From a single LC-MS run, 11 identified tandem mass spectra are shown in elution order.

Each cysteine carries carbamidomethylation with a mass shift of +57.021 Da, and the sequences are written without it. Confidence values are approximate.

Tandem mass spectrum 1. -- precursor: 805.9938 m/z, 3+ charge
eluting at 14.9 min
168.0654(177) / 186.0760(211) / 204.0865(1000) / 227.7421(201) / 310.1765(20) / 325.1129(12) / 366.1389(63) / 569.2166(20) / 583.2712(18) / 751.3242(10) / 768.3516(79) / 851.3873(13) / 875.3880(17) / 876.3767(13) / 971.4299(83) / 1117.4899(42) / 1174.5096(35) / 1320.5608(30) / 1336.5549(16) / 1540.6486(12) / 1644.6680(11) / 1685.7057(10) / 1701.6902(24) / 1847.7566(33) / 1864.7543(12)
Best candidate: N[+1647.6132]ATGDYK
P(correct): 90%
PTMs: an N-glycan of composition HexNAc5Hex3Fuc1 on N1
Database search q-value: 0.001
Peak assignments:
168.0654(177) oxonium HexNAc-2H2O / 186.0760(211) oxonium HexNAc-H2O / 204.0865(1000) oxonium HexNAc / 227.7421(201) ? / 310.1765(20) y2 / 325.1129(12) ? / 366.1389(63) oxonium HexHexNAc / 569.2166(20) ? / 583.2712(18) y5 / 751.3242(10) ? / 768.3516(79) Y0 / 851.3873(13) ? / 875.3880(17) ? / 876.3767(13) ? / 971.4299(83) Y1 / 1117.4899(42) Y1+Fuc / 1174.5096(35) Y2 / 1320.5608(30) Y2+Fuc / 1336.5549(16) Y3 / 1540.6486(12) ? / 1644.6680(11) ? / 1685.7057(10) ? / 1701.6902(24) ? / 1847.7566(33) ? / 1864.7543(12) ?

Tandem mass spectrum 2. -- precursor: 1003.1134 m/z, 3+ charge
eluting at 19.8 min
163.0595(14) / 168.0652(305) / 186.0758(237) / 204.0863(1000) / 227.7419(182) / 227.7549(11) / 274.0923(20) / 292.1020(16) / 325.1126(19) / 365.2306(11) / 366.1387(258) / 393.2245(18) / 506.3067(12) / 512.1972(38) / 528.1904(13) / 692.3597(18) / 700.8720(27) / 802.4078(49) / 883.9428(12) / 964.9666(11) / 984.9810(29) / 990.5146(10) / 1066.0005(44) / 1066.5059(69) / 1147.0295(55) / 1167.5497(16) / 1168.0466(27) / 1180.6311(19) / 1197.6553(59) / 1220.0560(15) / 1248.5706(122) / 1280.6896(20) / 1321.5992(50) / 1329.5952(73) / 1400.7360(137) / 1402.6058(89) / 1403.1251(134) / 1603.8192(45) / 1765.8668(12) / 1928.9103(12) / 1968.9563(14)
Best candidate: VGVHINTTQTK carrying about 1810 Da of N-glycan of unsettled composition
P(correct): 90%
Peak assignments:
163.0595(14) ? / 168.0652(305) oxonium HexNAc-2H2O / 186.0758(237) oxonium HexNAc-H2O / 204.0863(1000) oxonium HexNAc / 227.7419(182) ? / 227.7549(11) ? / 274.0923(20) ? / 292.1020(16) ? / 325.1126(19) ? / 365.2306(11) a4 / 366.1387(258) oxonium HexHexNAc / 393.2245(18) b4 / 506.3067(12) b5 / 512.1972(38) oxonium HexHexNAcFuc / 528.1904(13) oxonium Hex2HexNAc / 692.3597(18) y6 / 700.8720(27) Y1^2+ / 802.4078(49) Y2^2+ / 883.9428(12) ? / 964.9666(11) ? / 984.9810(29) ? / 990.5146(10) ? / 1066.0005(44) ? / 1066.5059(69) ? / 1147.0295(55) ? / 1167.5497(16) ? / 1168.0466(27) ? / 1180.6311(19) ? / 1197.6553(59) Y0 / 1220.0560(15) ? / 1248.5706(122) ? / 1280.6896(20) ? / 1321.5992(50) ? / 1329.5952(73) ? / 1400.7360(137) Y1 / 1402.6058(89) ? / 1403.1251(134) ? / 1603.8192(45) Y2 / 1765.8668(12) Y3 / 1928.9103(12) ? / 1968.9563(14) ?

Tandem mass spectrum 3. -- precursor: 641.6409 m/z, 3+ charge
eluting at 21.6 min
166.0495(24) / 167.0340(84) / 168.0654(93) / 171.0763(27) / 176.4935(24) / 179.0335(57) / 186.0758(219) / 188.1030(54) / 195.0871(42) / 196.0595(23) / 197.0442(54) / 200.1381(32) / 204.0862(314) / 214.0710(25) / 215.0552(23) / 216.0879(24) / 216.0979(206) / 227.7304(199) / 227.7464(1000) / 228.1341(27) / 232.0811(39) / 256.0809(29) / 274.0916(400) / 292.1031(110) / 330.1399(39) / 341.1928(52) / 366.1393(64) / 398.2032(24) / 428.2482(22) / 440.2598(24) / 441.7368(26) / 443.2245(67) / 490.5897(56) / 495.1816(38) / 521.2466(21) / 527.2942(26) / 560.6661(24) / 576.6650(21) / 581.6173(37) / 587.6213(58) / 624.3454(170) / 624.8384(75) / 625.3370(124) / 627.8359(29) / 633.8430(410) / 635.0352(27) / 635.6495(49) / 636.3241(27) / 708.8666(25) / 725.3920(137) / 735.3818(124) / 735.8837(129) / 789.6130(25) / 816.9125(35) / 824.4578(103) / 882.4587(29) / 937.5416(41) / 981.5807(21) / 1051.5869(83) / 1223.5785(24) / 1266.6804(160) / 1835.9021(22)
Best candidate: NTNLVTPSVGHK with O-linked sugar of composition HexNAc1Hex1NeuAc1 (+656.228 Da); the site is not settled
P(correct): 90%
Peak assignments:
166.0495(24) ? / 167.0340(84) ? / 168.0654(93) oxonium HexNAc-2H2O / 171.0763(27) ? / 176.4935(24) ? / 179.0335(57) ? / 186.0758(219) oxonium HexNAc-H2O / 188.1030(54) a2 / 195.0871(42) int(GH) / 196.0595(23) ? / 197.0442(54) ? / 200.1381(32) int(NL-28) / 204.0862(314) oxonium HexNAc / 214.0710(25) ? / 215.0552(23) ? / 216.0879(24) ? / 216.0979(206) b2 / 227.7304(199) ? / 227.7464(1000) ? / 228.1341(27) int(NL) / 232.0811(39) ? / 256.0809(29) ? / 274.0916(400) oxonium NeuAc-H2O / 292.1031(110) oxonium NeuAc / 330.1399(39) b3 / 341.1928(52) y3 / 366.1393(64) oxonium HexHexNAc / 398.2032(24) ? / 428.2482(22) int(TNLV) / 440.2598(24) y4 / 441.7368(26) ? / 443.2245(67) b4 / 490.5897(56) Y1^3+ / 495.1816(38) ? / 521.2466(21) ? / 527.2942(26) y5 / 560.6661(24) ? / 576.6650(21) ? / 581.6173(37) ? / 587.6213(58) ? / 624.3454(170) y6 / 624.8384(75) ? / 625.3370(124) ? / 627.8359(29) ? / 633.8430(410) Y0^2+ / 635.0352(27) ? / 635.6495(49) ? / 636.3241(27) ? / 708.8666(25) ? / 725.3920(137) y7 / 735.3818(124) Y1^2+ / 735.8837(129) Y1^2+ isotope / 789.6130(25) ? / 816.9125(35) ? / 824.4578(103) y8 / 882.4587(29) ? / 937.5416(41) y9 / 981.5807(21) ? / 1051.5869(83) y10 / 1223.5785(24) ? / 1266.6804(160) Y0 / 1835.9021(22) ?

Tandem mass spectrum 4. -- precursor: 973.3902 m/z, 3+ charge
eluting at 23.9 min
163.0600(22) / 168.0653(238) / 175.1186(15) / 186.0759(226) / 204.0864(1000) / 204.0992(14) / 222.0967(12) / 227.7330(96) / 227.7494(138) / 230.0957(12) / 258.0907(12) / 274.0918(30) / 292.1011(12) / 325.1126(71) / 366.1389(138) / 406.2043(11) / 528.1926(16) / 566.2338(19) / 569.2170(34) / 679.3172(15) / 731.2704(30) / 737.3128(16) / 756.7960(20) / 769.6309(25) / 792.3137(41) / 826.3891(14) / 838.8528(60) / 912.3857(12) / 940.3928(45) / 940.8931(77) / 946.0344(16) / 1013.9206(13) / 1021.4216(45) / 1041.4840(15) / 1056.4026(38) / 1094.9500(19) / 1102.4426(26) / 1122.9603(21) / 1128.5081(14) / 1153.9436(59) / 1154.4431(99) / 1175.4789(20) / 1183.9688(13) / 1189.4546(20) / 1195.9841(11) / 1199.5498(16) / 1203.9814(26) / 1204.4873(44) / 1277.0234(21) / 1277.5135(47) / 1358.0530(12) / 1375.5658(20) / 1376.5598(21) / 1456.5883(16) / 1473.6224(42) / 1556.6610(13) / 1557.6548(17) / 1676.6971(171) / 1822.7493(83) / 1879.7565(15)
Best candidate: CNASSQFLCSSGR, glycosylated (about 1445 Da of glycan, composition uncertain)
P(correct): 90%
Peak assignments:
163.0600(22) ? / 168.0653(238) oxonium HexNAc-2H2O / 175.1186(15) y1 / 186.0759(226) oxonium HexNAc-H2O / 204.0864(1000) oxonium HexNAc / 204.0992(14) ? / 222.0967(12) ? / 227.7330(96) ? / 227.7494(138) ? / 230.0957(12) ? / 258.0907(12) ? / 274.0918(30) ? / 292.1011(12) ? / 325.1126(71) ? / 366.1389(138) oxonium HexHexNAc / 406.2043(11) y4 / 528.1926(16) oxonium Hex2HexNAc / 566.2338(19) y5 / 569.2170(34) ? / 679.3172(15) y6 / 731.2704(30) ? / 737.3128(16) Y0^2+ / 756.7960(20) ? / 769.6309(25) ? / 792.3137(41) ? / 826.3891(14) y7 / 838.8528(60) Y1^2+ / 912.3857(12) ? / 940.3928(45) Y2^2+ / 940.8931(77) Y2^2+ isotope / 946.0344(16) ? / 1013.9206(13) ? / 1021.4216(45) Y3^2+ / 1041.4840(15) y9 / 1056.4026(38) ? / 1094.9500(19) ? / 1102.4426(26) Y4^2+ / 1122.9603(21) ? / 1128.5081(14) y10 / 1153.9436(59) ? / 1154.4431(99) ? / 1175.4789(20) ? / 1183.9688(13) ? / 1189.4546(20) ? / 1195.9841(11) ? / 1199.5498(16) y11 / 1203.9814(26) ? / 1204.4873(44) ? / 1277.0234(21) ? / 1277.5135(47) ? / 1358.0530(12) ? / 1375.5658(20) ? / 1376.5598(21) ? / 1456.5883(16) ? / 1473.6224(42) Y0 / 1556.6610(13) ? / 1557.6548(17) ? / 1676.6971(171) Y1 / 1822.7493(83) Y1+Fuc / 1879.7565(15) ?

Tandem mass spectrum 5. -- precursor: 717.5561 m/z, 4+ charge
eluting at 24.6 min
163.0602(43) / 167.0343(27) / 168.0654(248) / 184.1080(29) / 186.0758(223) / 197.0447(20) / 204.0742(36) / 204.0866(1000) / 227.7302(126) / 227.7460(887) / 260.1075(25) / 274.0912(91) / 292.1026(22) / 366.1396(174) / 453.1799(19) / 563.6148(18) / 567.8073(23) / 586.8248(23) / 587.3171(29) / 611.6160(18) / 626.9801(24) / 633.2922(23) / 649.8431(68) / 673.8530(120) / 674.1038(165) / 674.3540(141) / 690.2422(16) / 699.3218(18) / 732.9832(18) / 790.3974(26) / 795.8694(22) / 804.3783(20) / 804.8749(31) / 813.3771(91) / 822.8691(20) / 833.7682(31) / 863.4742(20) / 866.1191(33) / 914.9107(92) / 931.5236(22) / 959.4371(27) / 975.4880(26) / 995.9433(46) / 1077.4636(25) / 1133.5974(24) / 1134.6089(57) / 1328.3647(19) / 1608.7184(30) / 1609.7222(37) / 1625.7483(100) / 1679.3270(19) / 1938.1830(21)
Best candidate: QMVENFSPNQTK carrying about 1445 Da of N-glycan of unsettled composition
P(correct): 90%
Peak assignments:
163.0602(43) ? / 167.0343(27) ? / 168.0654(248) oxonium HexNAc-2H2O / 184.1080(29) ? / 186.0758(223) oxonium HexNAc-H2O / 197.0447(20) ? / 204.0742(36) ? / 204.0866(1000) oxonium HexNAc / 227.7302(126) ? / 227.7460(887) ? / 260.1075(25) b2 / 274.0912(91) ? / 292.1026(22) ? / 366.1396(174) oxonium HexHexNAc / 453.1799(19) ? / 563.6148(18) ? / 567.8073(23) ? / 586.8248(23) ? / 587.3171(29) y5 / 611.6160(18) ? / 626.9801(24) ? / 633.2922(23) ? / 649.8431(68) ? / 673.8530(120) ? / 674.1038(165) ? / 674.3540(141) y6 / 690.2422(16) ? / 699.3218(18) ? / 732.9832(18) ? / 790.3974(26) ? / 795.8694(22) ? / 804.3783(20) y7-17 / 804.8749(31) ? / 813.3771(91) Y1^2+ / 822.8691(20) ? / 833.7682(31) ? / 863.4742(20) ? / 866.1191(33) ? / 914.9107(92) Y2^2+ / 931.5236(22) ? / 959.4371(27) ? / 975.4880(26) ? / 995.9433(46) Y3^2+ / 1077.4636(25) ? / 1133.5974(24) ? / 1134.6089(57) ? / 1328.3647(19) ? / 1608.7184(30) ? / 1609.7222(37) ? / 1625.7483(100) Y1 / 1679.3270(19) ? / 1938.1830(21) ?

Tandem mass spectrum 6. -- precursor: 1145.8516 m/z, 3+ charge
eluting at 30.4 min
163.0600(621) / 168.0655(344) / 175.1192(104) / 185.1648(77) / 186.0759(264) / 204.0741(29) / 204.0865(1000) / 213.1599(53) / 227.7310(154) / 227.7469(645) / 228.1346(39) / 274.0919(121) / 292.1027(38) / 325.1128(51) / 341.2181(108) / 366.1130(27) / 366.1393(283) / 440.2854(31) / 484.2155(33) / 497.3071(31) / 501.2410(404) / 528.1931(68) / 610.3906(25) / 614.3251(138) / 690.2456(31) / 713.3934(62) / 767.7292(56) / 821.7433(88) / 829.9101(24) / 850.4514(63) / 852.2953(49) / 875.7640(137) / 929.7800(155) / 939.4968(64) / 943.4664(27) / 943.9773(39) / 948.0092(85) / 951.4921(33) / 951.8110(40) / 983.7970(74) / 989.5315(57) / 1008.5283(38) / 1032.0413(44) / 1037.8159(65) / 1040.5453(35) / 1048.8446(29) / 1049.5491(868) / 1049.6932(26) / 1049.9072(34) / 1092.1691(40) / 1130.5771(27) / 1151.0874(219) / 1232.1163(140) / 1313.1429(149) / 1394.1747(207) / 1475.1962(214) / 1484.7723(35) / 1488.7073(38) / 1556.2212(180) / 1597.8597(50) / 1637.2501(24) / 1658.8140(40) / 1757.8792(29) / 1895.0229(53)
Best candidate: LVQVGIYNGTHVIPNDR, glycosylated (about 1541 Da of glycan, composition uncertain)
P(correct): 90%
Peak assignments:
163.0600(621) ? / 168.0655(344) oxonium HexNAc-2H2O / 175.1192(104) y1 / 185.1648(77) a2 / 186.0759(264) oxonium HexNAc-H2O / 204.0741(29) ? / 204.0865(1000) oxonium HexNAc / 213.1599(53) b2 / 227.7310(154) ? / 227.7469(645) ? / 228.1346(39) int(VQ) / 274.0919(121) ? / 292.1027(38) ? / 325.1128(51) ? / 341.2181(108) b3 / 366.1130(27) ? / 366.1393(283) oxonium HexHexNAc / 440.2854(31) b4 / 484.2155(33) y4-17 / 497.3071(31) b5 / 501.2410(404) y4 / 528.1931(68) oxonium Hex2HexNAc / 610.3906(25) b6 / 614.3251(138) y5 / 690.2456(31) ? / 713.3934(62) y6 / 767.7292(56) Y2^3+ / 821.7433(88) Y3^3+ / 829.9101(24) ? / 850.4514(63) y7 / 852.2953(49) ? / 875.7640(137) Y4^3+ / 929.7800(155) Y5^3+ / 939.4968(64) ? / 943.4664(27) ? / 943.9773(39) ? / 948.0092(85) Y0^2+ / 951.4921(33) y8 / 951.8110(40) ? / 983.7970(74) ? / 989.5315(57) ? / 1008.5283(38) y9 / 1032.0413(44) ? / 1037.8159(65) ? / 1040.5453(35) ? / 1048.8446(29) ? / 1049.5491(868) Y1^2+ / 1049.6932(26) ? / 1049.9072(34) ? / 1092.1691(40) ? / 1130.5771(27) ? / 1151.0874(219) Y2^2+ / 1232.1163(140) Y3^2+ / 1313.1429(149) Y4^2+ / 1394.1747(207) Y5^2+ / 1475.1962(214) ? / 1484.7723(35) ? / 1488.7073(38) ? / 1556.2212(180) ? / 1597.8597(50) ? / 1637.2501(24) ? / 1658.8140(40) ? / 1757.8792(29) ? / 1895.0229(53) Y0

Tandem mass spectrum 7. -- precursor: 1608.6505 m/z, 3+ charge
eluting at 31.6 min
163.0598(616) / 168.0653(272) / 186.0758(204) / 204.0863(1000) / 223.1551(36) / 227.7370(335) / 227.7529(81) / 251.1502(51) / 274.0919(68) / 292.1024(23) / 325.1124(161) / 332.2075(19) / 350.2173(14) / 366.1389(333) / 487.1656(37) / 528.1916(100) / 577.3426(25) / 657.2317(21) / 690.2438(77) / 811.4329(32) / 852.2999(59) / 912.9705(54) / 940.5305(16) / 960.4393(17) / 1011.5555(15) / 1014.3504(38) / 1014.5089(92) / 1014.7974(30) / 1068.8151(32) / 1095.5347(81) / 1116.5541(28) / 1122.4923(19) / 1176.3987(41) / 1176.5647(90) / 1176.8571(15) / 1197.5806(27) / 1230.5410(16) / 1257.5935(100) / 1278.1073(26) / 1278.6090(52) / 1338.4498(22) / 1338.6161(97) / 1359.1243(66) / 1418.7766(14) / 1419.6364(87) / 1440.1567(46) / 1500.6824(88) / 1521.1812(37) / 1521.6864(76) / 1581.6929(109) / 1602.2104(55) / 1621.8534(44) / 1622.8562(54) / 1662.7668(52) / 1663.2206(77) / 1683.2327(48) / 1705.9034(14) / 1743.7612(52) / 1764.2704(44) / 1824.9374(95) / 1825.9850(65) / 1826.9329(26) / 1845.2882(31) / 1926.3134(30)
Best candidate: HLVNISLYAFNK, glycosylated (about 3405 Da of glycan, composition uncertain)
P(correct): 90%
Peak assignments:
163.0598(616) ? / 168.0653(272) oxonium HexNAc-2H2O / 186.0758(204) oxonium HexNAc-H2O / 204.0863(1000) oxonium HexNAc / 223.1551(36) a2 / 227.7370(335) ? / 227.7529(81) ? / 251.1502(51) b2 / 274.0919(68) oxonium NeuAc-H2O / 292.1024(23) oxonium NeuAc / 325.1124(161) ? / 332.2075(19) b3-18 / 350.2173(14) b3 / 366.1389(333) oxonium HexHexNAc / 487.1656(37) ? / 528.1916(100) oxonium Hex2HexNAc / 577.3426(25) b5 / 657.2317(21) oxonium HexHexNAcNeuAc / 690.2438(77) ? / 811.4329(32) Y1^2+ / 852.2999(59) ? / 912.9705(54) Y2^2+ / 940.5305(16) b8 / 960.4393(17) ? / 1011.5555(15) b9 / 1014.3504(38) ? / 1014.5089(92) ? / 1014.7974(30) ? / 1068.8151(32) ? / 1095.5347(81) ? / 1116.5541(28) ? / 1122.4923(19) ? / 1176.3987(41) ? / 1176.5647(90) ? / 1176.8571(15) ? / 1197.5806(27) ? / 1230.5410(16) ? / 1257.5935(100) ? / 1278.1073(26) ? / 1278.6090(52) ? / 1338.4498(22) ? / 1338.6161(97) ? / 1359.1243(66) ? / 1418.7766(14) Y0 / 1419.6364(87) ? / 1440.1567(46) ? / 1500.6824(88) ? / 1521.1812(37) ? / 1521.6864(76) ? / 1581.6929(109) ? / 1602.2104(55) ? / 1621.8534(44) Y1 / 1622.8562(54) Y1 isotope / 1662.7668(52) ? / 1663.2206(77) ? / 1683.2327(48) ? / 1705.9034(14) ? / 1743.7612(52) ? / 1764.2704(44) ? / 1824.9374(95) Y2 / 1825.9850(65) ? / 1826.9329(26) ? / 1845.2882(31) ? / 1926.3134(30) ?

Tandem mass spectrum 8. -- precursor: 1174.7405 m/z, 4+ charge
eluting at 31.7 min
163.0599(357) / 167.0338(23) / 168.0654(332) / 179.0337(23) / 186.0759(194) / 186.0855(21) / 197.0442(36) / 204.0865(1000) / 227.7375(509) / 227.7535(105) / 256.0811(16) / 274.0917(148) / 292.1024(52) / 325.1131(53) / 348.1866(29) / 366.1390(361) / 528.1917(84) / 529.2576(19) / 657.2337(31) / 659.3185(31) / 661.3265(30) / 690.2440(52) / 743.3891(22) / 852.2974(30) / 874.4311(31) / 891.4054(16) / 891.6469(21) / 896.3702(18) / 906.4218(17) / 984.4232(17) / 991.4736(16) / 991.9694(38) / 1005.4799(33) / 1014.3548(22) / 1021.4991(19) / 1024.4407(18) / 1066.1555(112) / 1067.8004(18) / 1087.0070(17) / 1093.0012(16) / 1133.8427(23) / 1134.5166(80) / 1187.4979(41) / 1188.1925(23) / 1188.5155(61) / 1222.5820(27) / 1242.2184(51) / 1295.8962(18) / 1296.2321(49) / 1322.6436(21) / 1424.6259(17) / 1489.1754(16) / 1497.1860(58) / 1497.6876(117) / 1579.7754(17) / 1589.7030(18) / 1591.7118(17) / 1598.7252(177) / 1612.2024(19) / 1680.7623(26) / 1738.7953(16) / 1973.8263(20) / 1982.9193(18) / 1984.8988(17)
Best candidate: KIDGDTIMFSNVQESSSAVYQCNASNK, glycosylated (about 1703 Da of glycan, composition uncertain)
P(correct): 90%
Peak assignments:
163.0599(357) ? / 167.0338(23) ? / 168.0654(332) oxonium HexNAc-2H2O / 179.0337(23) ? / 186.0759(194) oxonium HexNAc-H2O / 186.0855(21) int(NA) / 197.0442(36) ? / 204.0865(1000) oxonium HexNAc / 227.7375(509) ? / 227.7535(105) ? / 256.0811(16) ? / 274.0917(148) ? / 292.1024(52) ? / 325.1131(53) ? / 348.1866(29) y3 / 366.1390(361) oxonium HexHexNAc / 528.1917(84) oxonium Hex2HexNAc / 529.2576(19) b5 / 657.2337(31) ? / 659.3185(31) ? / 661.3265(30) b12^2+ / 690.2440(52) ? / 743.3891(22) b7 / 852.2974(30) ? / 874.4311(31) b8 / 891.4054(16) ? / 891.6469(21) ? / 896.3702(18) ? / 906.4218(17) ? / 984.4232(17) y8 / 991.4736(16) ? / 991.9694(38) ? / 1005.4799(33) b19^2+ / 1014.3548(22) ? / 1021.4991(19) b9 / 1024.4407(18) ? / 1066.1555(112) Y1^3+ / 1067.8004(18) ? / 1087.0070(17) b20^2+ / 1093.0012(16) ? / 1133.8427(23) Y2^3+ / 1134.5166(80) ? / 1187.4979(41) ? / 1188.1925(23) ? / 1188.5155(61) ? / 1222.5820(27) b11 / 1242.2184(51) ? / 1295.8962(18) Y5^3+ / 1296.2321(49) Y5^3+ isotope / 1322.6436(21) ? / 1424.6259(17) y26-17^2+ / 1489.1754(16) ? / 1497.1860(58) Y0^2+ / 1497.6876(117) Y0^2+ isotope / 1579.7754(17) ? / 1589.7030(18) ? / 1591.7118(17) ? / 1598.7252(177) Y1^2+ / 1612.2024(19) ? / 1680.7623(26) ? / 1738.7953(16) ? / 1973.8263(20) ? / 1982.9193(18) ? / 1984.8988(17) ?

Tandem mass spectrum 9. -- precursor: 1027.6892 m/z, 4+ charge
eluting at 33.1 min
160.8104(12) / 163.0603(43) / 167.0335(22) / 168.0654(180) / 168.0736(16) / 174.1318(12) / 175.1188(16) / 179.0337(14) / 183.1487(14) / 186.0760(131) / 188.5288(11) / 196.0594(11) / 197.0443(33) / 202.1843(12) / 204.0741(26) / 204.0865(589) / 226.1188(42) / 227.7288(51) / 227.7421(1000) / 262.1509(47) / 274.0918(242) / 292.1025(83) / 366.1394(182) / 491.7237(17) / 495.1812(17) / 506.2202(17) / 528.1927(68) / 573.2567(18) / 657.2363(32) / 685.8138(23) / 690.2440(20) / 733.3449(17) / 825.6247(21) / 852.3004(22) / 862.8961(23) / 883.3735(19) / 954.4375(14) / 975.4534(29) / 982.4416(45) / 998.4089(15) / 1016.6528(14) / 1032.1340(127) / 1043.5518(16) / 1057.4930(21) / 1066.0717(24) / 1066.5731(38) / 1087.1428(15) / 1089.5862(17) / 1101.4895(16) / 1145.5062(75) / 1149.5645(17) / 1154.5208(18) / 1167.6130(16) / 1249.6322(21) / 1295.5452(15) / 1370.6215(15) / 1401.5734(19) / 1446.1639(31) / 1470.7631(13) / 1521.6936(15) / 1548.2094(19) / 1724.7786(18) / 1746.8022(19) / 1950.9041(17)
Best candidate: MPSHASTGNVYPQPLLNSSMCLEDSR plus an N-glycan near 1216 Da; its composition is open
P(correct): 90%
Peak assignments:
160.8104(12) ? / 163.0603(43) ? / 167.0335(22) ? / 168.0654(180) oxonium HexNAc-2H2O / 168.0736(16) ? / 174.1318(12) ? / 175.1188(16) y1 / 179.0337(14) ? / 183.1487(14) ? / 186.0760(131) oxonium HexNAc-H2O / 188.5288(11) ? / 196.0594(11) ? / 197.0443(33) ? / 202.1843(12) ? / 204.0741(26) ? / 204.0865(589) oxonium HexNAc / 226.1188(42) int(PQ) / 227.7288(51) ? / 227.7421(1000) ? / 262.1509(47) y2 / 274.0918(242) ? / 292.1025(83) ? / 366.1394(182) oxonium HexHexNAc / 491.7237(17) b10^2+ / 495.1812(17) ? / 506.2202(17) y4 / 528.1927(68) oxonium Hex2HexNAc / 573.2567(18) b11^2+ / 657.2363(32) ? / 685.8138(23) b13^2+ / 690.2440(20) ? / 733.3449(17) ? / 825.6247(21) ? / 852.3004(22) ? / 862.8961(23) ? / 883.3735(19) b9 / 954.4375(14) ? / 975.4534(29) ? / 982.4416(45) b10 / 998.4089(15) ? / 1016.6528(14) ? / 1032.1340(127) Y1^3+ / 1043.5518(16) ? / 1057.4930(21) ? / 1066.0717(24) ? / 1066.5731(38) ? / 1087.1428(15) ? / 1089.5862(17) ? / 1101.4895(16) ? / 1145.5062(75) b11 / 1149.5645(17) ? / 1154.5208(18) ? / 1167.6130(16) ? / 1249.6322(21) ? / 1295.5452(15) ? / 1370.6215(15) b13 / 1401.5734(19) ? / 1446.1639(31) Y0^2+ / 1470.7631(13) ? / 1521.6936(15) y13 / 1548.2094(19) ? / 1724.7786(18) ? / 1746.8022(19) y15 / 1950.9041(17) ?

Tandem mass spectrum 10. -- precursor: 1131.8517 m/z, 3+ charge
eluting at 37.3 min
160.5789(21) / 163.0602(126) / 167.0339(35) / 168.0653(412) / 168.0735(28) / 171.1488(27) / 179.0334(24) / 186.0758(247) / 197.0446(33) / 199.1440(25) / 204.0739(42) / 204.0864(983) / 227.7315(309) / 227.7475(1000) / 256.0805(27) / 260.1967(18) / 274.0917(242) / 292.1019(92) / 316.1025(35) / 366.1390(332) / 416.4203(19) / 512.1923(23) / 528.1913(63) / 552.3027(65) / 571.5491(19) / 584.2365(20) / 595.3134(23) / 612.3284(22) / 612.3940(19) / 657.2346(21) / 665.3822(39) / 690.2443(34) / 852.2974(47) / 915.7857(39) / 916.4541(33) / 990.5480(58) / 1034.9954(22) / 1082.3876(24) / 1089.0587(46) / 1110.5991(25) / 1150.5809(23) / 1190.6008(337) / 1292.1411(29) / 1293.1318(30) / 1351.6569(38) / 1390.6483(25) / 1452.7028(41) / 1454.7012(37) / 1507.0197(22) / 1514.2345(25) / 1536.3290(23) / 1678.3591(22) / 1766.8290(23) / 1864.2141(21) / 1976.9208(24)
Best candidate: VVLGENLTSNCPEVIYEIK, glycosylated (about 1216 Da of glycan, composition uncertain)
P(correct): 90%
Peak assignments:
160.5789(21) ? / 163.0602(126) ? / 167.0339(35) ? / 168.0653(412) oxonium HexNAc-2H2O / 168.0735(28) ? / 171.1488(27) a2 / 179.0334(24) ? / 186.0758(247) oxonium HexNAc-H2O / 197.0446(33) ? / 199.1440(25) b2 / 204.0739(42) ? / 204.0864(983) oxonium HexNAc / 227.7315(309) ? / 227.7475(1000) ? / 256.0805(27) ? / 260.1967(18) y2 / 274.0917(242) ? / 292.1019(92) ? / 316.1025(35) ? / 366.1390(332) oxonium HexHexNAc / 416.4203(19) ? / 512.1923(23) ? / 528.1913(63) oxonium Hex2HexNAc / 552.3027(65) y4 / 571.5491(19) ? / 584.2365(20) ? / 595.3134(23) b6-17 / 612.3284(22) b6 / 612.3940(19) ? / 657.2346(21) ? / 665.3822(39) y5 / 690.2443(34) ? / 852.2974(47) ? / 915.7857(39) Y3^3+ / 916.4541(33) ? / 990.5480(58) y8 / 1034.9954(22) ? / 1082.3876(24) ? / 1089.0587(46) Y0^2+ / 1110.5991(25) ? / 1150.5809(23) y9 / 1190.6008(337) Y1^2+ / 1292.1411(29) Y2^2+ / 1293.1318(30) ? / 1351.6569(38) y11 / 1390.6483(25) ? / 1452.7028(41) y12 / 1454.7012(37) ? / 1507.0197(22) ? / 1514.2345(25) ? / 1536.3290(23) ? / 1678.3591(22) ? / 1766.8290(23) ? / 1864.2141(21) ? / 1976.9208(24) ?

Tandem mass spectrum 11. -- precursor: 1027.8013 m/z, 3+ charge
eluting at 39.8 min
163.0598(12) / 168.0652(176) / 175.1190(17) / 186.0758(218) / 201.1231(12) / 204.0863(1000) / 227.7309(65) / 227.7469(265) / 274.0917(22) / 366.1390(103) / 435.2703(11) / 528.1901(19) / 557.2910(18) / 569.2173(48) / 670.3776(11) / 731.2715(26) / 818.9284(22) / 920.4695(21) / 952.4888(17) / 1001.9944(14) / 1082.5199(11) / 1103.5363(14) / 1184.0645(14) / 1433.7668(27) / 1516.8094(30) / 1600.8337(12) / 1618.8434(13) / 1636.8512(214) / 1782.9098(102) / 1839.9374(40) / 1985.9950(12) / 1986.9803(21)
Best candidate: DITNLIN[+1647.6132]NTFIR
P(correct): 90%
PTMs: an N-glycan of composition HexNAc5Hex3Fuc1 on N7
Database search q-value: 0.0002
Peak assignments:
163.0598(12) ? / 168.0652(176) oxonium HexNAc-2H2O / 175.1190(17) y1 / 186.0758(218) oxonium HexNAc-H2O / 201.1231(12) a2 / 204.0863(1000) oxonium HexNAc / 227.7309(65) ? / 227.7469(265) ? / 274.0917(22) ? / 366.1390(103) oxonium HexHexNAc / 435.2703(11) y3 / 528.1901(19) oxonium Hex2HexNAc / 557.2910(18) b5 / 569.2173(48) ? / 670.3776(11) b6 / 731.2715(26) ? / 818.9284(22) Y1^2+ / 920.4695(21) Y2^2+ / 952.4888(17) ? / 1001.9944(14) ? / 1082.5199(11) Y4^2+ / 1103.5363(14) ? / 1184.0645(14) ? / 1433.7668(27) Y0 / 1516.8094(30) ? / 1600.8337(12) ? / 1618.8434(13) ? / 1636.8512(214) Y1 / 1782.9098(102) Y1+Fuc / 1839.9374(40) Y2 / 1985.9950(12) Y2+Fuc / 1986.9803(21) ?

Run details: Enzyme used for proteolysis: trypsin. Fragmentation type: HCD.